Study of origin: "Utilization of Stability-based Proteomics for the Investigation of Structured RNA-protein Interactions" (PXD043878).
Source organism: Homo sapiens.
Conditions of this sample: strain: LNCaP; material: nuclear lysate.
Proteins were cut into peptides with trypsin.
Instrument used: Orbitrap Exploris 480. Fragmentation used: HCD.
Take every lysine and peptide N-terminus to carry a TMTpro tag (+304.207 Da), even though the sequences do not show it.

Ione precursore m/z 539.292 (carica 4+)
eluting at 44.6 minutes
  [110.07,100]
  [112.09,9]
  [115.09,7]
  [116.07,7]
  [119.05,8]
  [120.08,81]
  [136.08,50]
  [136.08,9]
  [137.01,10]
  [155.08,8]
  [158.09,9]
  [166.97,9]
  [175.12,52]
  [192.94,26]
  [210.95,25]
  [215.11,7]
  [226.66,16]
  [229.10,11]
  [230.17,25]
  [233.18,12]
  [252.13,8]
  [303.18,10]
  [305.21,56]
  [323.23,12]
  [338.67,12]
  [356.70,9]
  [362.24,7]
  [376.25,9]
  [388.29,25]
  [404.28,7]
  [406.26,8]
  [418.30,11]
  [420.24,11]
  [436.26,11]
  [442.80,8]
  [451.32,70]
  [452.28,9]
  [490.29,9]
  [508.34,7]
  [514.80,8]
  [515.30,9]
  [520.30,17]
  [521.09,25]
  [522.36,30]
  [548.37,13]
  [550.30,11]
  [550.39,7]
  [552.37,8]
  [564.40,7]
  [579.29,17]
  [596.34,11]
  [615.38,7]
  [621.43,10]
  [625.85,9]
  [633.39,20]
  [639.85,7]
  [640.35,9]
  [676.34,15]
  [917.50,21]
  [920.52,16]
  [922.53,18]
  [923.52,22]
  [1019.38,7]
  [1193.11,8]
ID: MRHVISYSLSPFEQR
Conf.: 0.99
Runners-up: none found
Chemical formula: C90[13C]7H153N25[15N]2O26S; Matched intensity: 43%; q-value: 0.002; Source protein: Cytochrome b-c1 complex subunit 8 (UQCRQ, O14949); Order not fixed by the main ion series: R2-S6, L9-S10, F12-E13
Marked peaks: imm(H) at 110.07 | imm(R-NH3) at 112.09 | imm(F) at 120.08 | imm(Y) at 136.08 | y1-NH3 at 158.09 | y1 at 175.12 | y2 at 303.18 | cleaved tag at 305.21 | y5^2 at 338.67 | b3-NH3^2 at 356.70 | b1 at 436.26 | b6^2 at 514.80 | b6^2+i at 515.30 | y4 at 579.29 | b7^2 at 596.34 | b8^2 at 639.85 | b8^2+i at 640.35 | y5 at 676.34